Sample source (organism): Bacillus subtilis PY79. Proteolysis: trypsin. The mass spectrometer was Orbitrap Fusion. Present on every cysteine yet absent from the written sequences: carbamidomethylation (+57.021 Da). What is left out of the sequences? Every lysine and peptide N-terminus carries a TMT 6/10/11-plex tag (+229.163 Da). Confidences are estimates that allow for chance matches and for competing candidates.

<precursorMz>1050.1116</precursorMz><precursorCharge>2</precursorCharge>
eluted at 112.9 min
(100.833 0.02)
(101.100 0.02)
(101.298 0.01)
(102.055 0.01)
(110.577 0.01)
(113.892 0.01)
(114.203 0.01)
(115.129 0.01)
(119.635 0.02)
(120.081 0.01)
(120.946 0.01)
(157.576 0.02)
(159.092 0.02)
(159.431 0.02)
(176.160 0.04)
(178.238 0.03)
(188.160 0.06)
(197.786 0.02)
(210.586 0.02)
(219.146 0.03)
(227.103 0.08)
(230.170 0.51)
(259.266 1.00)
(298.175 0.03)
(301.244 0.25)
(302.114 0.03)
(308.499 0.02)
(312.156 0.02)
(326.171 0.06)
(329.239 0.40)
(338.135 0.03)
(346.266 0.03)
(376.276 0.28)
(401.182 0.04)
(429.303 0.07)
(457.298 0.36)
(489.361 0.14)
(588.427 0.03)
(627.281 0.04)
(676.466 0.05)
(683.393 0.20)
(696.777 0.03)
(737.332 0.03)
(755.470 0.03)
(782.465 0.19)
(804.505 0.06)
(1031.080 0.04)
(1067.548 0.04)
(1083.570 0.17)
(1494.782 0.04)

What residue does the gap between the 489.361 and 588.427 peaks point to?
The separation is 99.066, consistent with valine (V) at residue mass 99.068.

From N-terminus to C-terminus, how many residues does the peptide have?
A total of 14 residues.

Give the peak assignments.
m/z 376.276: y(1) +K
m/z 489.361: y(2) +I
m/z 588.427: y(3) +V
m/z 804.505: y(5) +ES
m/z 329.239: b(1) +V
m/z 457.298: b(2) +Q
m/z 683.393: b(4) +PE
m/z 782.465: b(5) +V
m/z 1083.570: b(7) +WD
m/z 1494.782: b(11)-NH3
m/z 301.244: a(1)
m/z 429.303: a(2)
m/z 227.103: internal PE
m/z 302.114: internal WD
m/z 326.171: internal PEV
m/z 401.182: internal VWD
m/z 627.281: internal PEVWD
m/z 102.055: E immonium
m/z 159.092: W immonium
m/z 230.170: intact tag

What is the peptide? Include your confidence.
VQPEVWDVLESVIK [99%]

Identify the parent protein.
DNA-directed RNA polymerase subunit beta' (rpoC, P37871), residues 393 to 406.